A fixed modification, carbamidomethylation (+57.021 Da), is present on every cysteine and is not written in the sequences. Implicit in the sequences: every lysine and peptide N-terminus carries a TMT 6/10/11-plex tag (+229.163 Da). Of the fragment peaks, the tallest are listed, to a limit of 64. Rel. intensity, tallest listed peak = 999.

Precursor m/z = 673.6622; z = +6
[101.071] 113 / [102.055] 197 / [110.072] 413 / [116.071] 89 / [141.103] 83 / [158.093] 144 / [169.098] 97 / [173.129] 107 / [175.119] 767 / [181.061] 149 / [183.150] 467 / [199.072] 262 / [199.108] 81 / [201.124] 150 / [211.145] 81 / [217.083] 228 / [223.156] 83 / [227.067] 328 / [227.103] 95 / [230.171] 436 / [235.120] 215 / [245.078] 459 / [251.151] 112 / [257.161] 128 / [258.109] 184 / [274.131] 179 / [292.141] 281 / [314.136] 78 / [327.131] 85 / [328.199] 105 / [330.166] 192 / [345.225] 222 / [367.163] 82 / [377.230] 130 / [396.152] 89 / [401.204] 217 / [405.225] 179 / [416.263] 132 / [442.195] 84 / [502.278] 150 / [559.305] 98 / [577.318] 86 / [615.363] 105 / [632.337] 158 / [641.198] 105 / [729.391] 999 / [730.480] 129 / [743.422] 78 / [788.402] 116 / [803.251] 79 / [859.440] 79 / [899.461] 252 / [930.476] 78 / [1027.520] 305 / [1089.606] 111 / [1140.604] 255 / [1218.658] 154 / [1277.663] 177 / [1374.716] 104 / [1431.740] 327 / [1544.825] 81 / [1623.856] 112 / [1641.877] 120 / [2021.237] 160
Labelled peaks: y4 = 730.480, y10 = 1431.740, b5 = 788.402, b6 = 859.440, b7 = 930.476, b8 = 1027.520, immonium Q = 101.071, immonium E = 102.055, tag ion = 230.171
Ranked matches:
  AQETEAAPSQAPADEPEPESAAAQSQENQDTRPK | tentative
Observed mass: 4035.930 Da

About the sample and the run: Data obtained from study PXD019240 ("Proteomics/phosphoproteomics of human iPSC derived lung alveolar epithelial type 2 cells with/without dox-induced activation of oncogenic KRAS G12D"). Sample: Homo sapiens. The sample: strain: iPSC line with NKX2-1 GFP and SFTPC tdTomato reporters; material: iPSC-derived alveolar epithelial type 2 cells; genotype: doxycycline-inducible KRAS G12D in AAVS1; extract: whole proteome; tmt mix: doxycycline vs vehicle. Enzyme used for proteolysis: trypsin. For these measurements the instrument was Q Exactive HF-X. Fragment m/z values are singly charged equivalents where a charge could be assigned, and as recorded otherwise.